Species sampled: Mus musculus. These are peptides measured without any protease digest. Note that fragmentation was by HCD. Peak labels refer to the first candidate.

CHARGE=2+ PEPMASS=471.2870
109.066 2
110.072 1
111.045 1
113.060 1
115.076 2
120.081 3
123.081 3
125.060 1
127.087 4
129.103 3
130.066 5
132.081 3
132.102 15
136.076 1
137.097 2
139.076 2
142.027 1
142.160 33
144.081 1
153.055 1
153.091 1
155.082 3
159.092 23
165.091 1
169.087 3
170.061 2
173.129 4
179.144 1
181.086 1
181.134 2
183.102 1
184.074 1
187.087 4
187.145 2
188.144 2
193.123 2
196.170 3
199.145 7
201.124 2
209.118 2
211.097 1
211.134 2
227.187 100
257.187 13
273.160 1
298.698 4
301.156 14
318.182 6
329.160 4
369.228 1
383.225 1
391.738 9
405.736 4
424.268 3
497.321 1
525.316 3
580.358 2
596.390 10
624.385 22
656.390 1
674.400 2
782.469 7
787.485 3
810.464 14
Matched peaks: 127.087 [a_2], 132.102 [y_1], 155.082 [b_2], 159.092 [immonium W], 318.182 [y_2], 405.736 [b_7++], 424.268 [b_4], 497.321 [a_5], 525.316 [b_5], 596.390 [a_6], 624.385 [b_6], 656.390 [y_5-H2O], 674.400 [y_5], 782.469 [a_7], 787.485 [y_6], 810.464 [b_7]
Best match: GPLRTVWI, probability 0.99
PTMs: none
Calculated mass: 940.5494 Da
Error: +10.6 ppm
Precursor neutral mass: 940.559 Da
Order taken from the database: G1-P2